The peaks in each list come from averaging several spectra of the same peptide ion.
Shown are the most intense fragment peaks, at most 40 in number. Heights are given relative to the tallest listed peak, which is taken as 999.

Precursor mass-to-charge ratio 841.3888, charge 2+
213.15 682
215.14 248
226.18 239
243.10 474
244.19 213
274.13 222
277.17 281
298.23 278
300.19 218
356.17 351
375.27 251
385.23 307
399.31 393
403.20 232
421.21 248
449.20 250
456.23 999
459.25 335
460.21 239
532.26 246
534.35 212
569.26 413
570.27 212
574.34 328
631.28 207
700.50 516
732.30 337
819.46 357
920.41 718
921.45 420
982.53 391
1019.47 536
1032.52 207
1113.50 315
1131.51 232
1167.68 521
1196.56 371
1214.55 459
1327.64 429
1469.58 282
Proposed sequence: LTN[+0.9840]GFEVTSYIGGEGH, 99%
Modified residues: deamidation on N3; Molecular formula: C74H108N18O27; Calculated mass: 1680.7631 Da; Bonds covered: 10 of 15; Organism: Escherichia coli
Peak assignments:
213.15 → y2
399.31 → y4
456.23 → y5
569.26 → y6
732.30 → y7
819.46 → y8
920.41 → y9
1019.47 → y10
215.14 → b2
534.35 → b5
1113.50 → b10
1469.58 → b14
921.45 → y9 13C

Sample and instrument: The origin of the sample is Escherichia coli. Peptide fragmentation: HCD. Expect fragment mass errors of up to 0.5 m/z.